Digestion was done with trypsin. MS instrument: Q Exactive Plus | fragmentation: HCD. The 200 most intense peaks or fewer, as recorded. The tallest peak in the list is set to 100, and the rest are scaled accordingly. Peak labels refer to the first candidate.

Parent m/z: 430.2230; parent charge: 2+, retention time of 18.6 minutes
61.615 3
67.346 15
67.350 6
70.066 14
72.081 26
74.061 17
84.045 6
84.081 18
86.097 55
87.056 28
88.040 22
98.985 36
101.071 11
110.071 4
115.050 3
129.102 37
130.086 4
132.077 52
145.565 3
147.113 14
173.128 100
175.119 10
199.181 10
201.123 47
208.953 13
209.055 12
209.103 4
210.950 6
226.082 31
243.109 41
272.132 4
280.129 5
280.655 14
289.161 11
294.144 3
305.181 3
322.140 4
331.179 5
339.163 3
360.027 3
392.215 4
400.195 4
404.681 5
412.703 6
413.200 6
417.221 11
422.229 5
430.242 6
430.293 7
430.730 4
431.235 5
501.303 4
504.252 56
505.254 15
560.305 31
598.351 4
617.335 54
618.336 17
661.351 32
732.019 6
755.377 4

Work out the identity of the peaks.
y1 +R at 175.119, y2 +N at 289.161, y3 +Q at 417.221, y4 +S at 504.252, y5 +L at 617.335, b2 +NQ at 243.109, y2-NH3 at 272.132, y3-NH3 at 400.195, b2-NH3 at 226.082, b3-NH3 at 339.163, a1 at 87.056, imm Q-NH3 at 84.045, imm L/I at 86.097, imm Q at 101.071, y4 iso1 at 505.254, y5 iso1 at 618.336

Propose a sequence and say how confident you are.
NQLSQNR
Certainty: 0.99
Could also be: none found

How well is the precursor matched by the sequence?
A theoretical m/z of 430.2227 puts the error at +0.8 ppm.

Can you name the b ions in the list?
b2.

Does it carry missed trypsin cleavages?
None.